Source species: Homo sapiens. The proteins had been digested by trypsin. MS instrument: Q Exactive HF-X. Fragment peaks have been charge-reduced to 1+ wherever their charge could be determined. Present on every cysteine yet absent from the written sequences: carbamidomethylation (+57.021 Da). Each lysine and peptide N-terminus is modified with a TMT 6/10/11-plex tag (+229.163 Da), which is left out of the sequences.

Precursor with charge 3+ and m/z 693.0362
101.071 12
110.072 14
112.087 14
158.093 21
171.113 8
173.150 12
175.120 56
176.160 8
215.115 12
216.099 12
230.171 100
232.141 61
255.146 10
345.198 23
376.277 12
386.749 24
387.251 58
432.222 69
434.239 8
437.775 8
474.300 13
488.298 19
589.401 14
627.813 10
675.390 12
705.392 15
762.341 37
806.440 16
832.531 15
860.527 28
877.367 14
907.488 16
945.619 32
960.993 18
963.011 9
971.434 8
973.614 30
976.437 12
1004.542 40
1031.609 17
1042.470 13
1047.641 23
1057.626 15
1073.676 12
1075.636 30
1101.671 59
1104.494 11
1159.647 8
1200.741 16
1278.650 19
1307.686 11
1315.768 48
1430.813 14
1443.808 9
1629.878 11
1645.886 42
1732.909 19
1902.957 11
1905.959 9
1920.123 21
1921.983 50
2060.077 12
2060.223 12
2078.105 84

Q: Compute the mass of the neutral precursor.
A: M = (m/z − 1.00728) × 3 = 2076.087 Da.

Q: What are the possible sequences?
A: N[+0.9840]GKTIQVDNTDAEGR 0.99

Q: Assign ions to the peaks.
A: y_1 +R at 175.120; y_2 +G at 232.141; y_4 +AE at 432.222; y_7 +NTD at 762.341; y_8 +D at 877.367; y_9 +V at 976.437; y_10 +Q at 1104.494; y_14 at 1732.909; b_1 +N[+0.9840] at 345.198; b_4 +GKT at 860.527; b_5 +I at 973.614; b_6 +Q at 1101.671; b_7 +V at 1200.741; b_8 +D at 1315.768; b_11 +NTD at 1645.886; y_1-NH3 at 158.093; y_2-NH3 at 215.115; a_4 at 832.531; a_5 at 945.619; a_6 at 1073.676; Q immonium at 101.071; R-NH3 immonium at 112.087; tag ion at 230.171

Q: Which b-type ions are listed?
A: b1, b4, b5, b6, b7, b8 and b11.